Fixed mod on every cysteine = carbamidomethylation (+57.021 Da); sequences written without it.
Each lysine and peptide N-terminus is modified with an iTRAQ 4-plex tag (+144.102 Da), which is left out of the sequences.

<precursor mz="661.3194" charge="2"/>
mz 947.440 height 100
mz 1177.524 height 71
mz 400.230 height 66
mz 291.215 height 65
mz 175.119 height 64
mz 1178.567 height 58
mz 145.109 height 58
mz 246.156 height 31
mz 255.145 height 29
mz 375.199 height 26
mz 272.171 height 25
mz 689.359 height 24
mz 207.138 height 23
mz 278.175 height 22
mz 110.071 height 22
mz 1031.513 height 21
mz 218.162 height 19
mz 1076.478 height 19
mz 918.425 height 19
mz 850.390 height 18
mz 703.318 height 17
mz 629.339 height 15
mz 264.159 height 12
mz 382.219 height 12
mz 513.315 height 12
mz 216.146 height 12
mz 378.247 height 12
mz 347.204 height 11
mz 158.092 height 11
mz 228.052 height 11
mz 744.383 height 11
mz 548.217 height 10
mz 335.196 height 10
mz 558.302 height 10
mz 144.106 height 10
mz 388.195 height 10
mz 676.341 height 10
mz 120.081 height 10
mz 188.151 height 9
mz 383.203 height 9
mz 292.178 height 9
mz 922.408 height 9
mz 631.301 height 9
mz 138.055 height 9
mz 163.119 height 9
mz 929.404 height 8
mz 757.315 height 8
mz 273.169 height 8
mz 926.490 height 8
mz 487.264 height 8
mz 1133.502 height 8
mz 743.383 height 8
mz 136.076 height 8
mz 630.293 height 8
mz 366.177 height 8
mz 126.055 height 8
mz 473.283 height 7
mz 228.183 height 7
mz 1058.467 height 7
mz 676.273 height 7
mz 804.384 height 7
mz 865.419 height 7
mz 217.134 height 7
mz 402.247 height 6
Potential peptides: {"TEPFGMDQPR": 0.99}
Mods: only the fixed ones | Theoretical neutral mass: 1320.6254 Da | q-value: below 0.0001 | Taxon: Mus musculus | Stretches of unproven order: M6-D7
Identified fragments:
175.119  y1+ +R
272.171  y2+ +P
400.230  y3+ +Q
703.318  y6+ +GMD
850.390  y7+ +F
947.440  y8+ +P
1076.478  y9+ +E
246.156  b1+ +T
375.199  b2+ +E
676.341  b5+ +PFG
922.408  b7+ +MD
158.092  y1-NH3+
255.145  y2-NH3+
382.219  y3-H2O+
383.203  y3-NH3+
1058.467  y9-H2O+
218.162  a1+
347.204  a2+
548.217  int(PFGMD)
676.273  int(PFGMDQ)
120.081  Imm-F
145.109  intact tag

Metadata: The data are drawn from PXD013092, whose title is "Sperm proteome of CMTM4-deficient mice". Sample organism: Mus musculus. Cleavage enzyme: trypsin. Run on Q Exactive.